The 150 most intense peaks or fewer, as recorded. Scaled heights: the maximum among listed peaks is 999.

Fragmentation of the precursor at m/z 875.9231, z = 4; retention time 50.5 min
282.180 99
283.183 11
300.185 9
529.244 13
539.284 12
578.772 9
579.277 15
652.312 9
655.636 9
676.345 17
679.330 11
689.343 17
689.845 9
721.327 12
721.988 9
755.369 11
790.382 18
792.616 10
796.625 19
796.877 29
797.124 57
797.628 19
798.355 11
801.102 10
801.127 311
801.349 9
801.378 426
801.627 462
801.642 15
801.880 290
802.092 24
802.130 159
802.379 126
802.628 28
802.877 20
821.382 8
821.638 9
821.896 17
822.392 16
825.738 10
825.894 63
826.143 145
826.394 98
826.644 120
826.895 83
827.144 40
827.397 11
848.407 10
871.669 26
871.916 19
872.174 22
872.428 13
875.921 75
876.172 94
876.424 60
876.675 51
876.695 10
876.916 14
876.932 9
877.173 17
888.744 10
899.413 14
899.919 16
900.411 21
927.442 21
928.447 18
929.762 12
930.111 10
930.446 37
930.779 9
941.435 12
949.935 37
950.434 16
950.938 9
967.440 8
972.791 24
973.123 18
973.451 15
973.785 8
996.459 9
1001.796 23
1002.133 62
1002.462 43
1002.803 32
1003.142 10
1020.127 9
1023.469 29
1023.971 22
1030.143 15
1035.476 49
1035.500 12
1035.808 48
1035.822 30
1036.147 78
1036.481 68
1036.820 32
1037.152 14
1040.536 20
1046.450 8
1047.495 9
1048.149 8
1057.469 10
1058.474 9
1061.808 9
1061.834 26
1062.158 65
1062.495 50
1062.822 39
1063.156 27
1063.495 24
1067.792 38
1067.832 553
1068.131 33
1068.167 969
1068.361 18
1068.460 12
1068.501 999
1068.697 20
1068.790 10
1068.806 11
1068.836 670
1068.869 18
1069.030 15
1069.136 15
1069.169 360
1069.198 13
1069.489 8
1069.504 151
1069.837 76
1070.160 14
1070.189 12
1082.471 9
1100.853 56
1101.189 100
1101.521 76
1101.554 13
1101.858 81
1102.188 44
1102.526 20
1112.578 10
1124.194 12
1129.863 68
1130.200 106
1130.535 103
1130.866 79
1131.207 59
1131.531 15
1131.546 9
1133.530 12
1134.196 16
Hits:
1. LSVPTSEWQRGDVFTCSVMHEALHNHYTQK	firm, 99%
Monoisotopic mass: 3499.6401 Da; Precursor mass error: +6.6 ppm; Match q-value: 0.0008; Observed mass: 3499.663 Da; Stretches of unproven order: W8-V13, C16-M19, H20-A22, Y27-K30
Ion assignments: 282.18: b3-H2O | 283.18: b3-H2O iso1 | 539.28: y4 | 676.35: y5 | 689.34: y11++ | 689.85: y11++ iso1 | 790.38: y6 | 801.13: y27++++ | 801.38: y27++++ iso1 | 801.63: y27++++ iso2 | 801.88: y27++++ iso3 | 825.89: y28++++ | 826.14: y28++++ iso1 | 826.39: y28++++ iso2 | 826.64: y28++++ iso3 | 871.67: precursor-NH3++++ | 871.92: precursor-NH3++++ iso1 | 872.17: precursor-NH3++++ iso2 | 872.43: precursor-NH3++++ iso3 | 875.92: precursor++++ | 876.17: precursor++++ iso1 | 876.42: precursor++++ iso2 | 876.68: precursor++++ iso3 | 899.41: y15++ | 899.92: y15++ iso1 | 927.44: y7 | 928.45: y7 iso1 | 929.76: y23+++ | 941.44: y16-NH3++ | 949.94: y16++ | 950.43: y16++ iso1 | 950.94: y16++ iso2 | 972.79: y24+++ | 973.12: y24+++ iso1 | 973.45: y24+++ iso2 | 973.79: y24+++ iso3 | 1001.80: y25+++ | 1002.13: y25+++ iso1 | 1002.46: y25+++ iso2 | 1002.80: y25+++ iso3 | 1023.47: y17++ | 1023.97: y17++ iso1 | 1035.48: y26+++ | 1035.81: y26+++ iso1 | 1036.15: y26+++ iso2 | 1036.48: y26+++ iso3 | 1040.54: y8 | 1067.83: y27+++ | 1068.17: y27+++ iso1 | 1068.50: y27+++ iso2 | 1100.85: y28+++ | 1101.19: y28+++ iso1 | 1101.52: y28+++ iso2 | 1101.86: y28+++ iso3 | 1129.86: y29+++ | 1130.20: y29+++ iso1 | 1130.54: y29+++ iso2 | 1130.87: y29+++ iso3

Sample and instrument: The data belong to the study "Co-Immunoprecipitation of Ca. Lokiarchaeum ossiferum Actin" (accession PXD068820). Species of origin: Candidatus Lokiarchaeum ossiferum. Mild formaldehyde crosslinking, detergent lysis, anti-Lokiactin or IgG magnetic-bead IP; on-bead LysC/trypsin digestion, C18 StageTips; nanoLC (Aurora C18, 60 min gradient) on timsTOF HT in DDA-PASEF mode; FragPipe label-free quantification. The sample: material: formaldehyde-crosslinked cell lysate; treatment: anti-Lokiactin antibody pull-down; extract: immunoprecipitation, on-bead digest. The digest was prepared with trypsin. The instrument was timsTOF HT.